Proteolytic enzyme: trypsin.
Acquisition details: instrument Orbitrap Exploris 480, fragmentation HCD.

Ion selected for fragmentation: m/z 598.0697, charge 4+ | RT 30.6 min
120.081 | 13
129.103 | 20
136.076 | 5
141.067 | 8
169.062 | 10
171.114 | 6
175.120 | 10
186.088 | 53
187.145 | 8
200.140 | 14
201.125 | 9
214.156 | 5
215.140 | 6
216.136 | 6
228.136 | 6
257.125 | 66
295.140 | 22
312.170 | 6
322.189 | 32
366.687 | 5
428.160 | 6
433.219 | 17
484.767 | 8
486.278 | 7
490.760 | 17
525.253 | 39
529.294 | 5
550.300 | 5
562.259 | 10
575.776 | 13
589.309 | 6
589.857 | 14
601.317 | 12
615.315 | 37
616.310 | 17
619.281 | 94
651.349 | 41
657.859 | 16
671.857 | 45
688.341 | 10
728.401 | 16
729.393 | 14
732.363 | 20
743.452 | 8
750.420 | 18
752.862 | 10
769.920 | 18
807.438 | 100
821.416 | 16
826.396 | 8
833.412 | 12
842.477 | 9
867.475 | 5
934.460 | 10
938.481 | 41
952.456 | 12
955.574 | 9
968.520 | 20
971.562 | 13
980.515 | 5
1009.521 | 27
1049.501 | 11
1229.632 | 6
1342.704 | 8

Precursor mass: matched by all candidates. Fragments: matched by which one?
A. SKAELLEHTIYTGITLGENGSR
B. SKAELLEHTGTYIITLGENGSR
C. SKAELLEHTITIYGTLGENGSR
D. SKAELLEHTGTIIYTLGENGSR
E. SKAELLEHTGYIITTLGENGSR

Candidate E, SKAELLEHTGYIITTLGENGSR.

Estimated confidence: 0.99
Assignments:
ion	m/z
y1	175.120
y4	433.219
y5	562.259
y6	619.281
y7	732.363
y7^2+	366.687
y8	833.412
y9	934.460
b2	216.136
b5	529.294
b9	1009.521
b11	1229.632
b11^2+	615.315
b12	1342.704
b12^2+	671.857
b13^2+	728.401
b14-18^2+	769.920
Imm-Y	136.076
Likely interfering peptide: ANAMGVTLDFR/2 at m/z 597.80, with b2 186.088, b3 257.125, y2 322.189, y4 550.300, y5 651.349, y6 750.420, y7 807.438, y8 938.481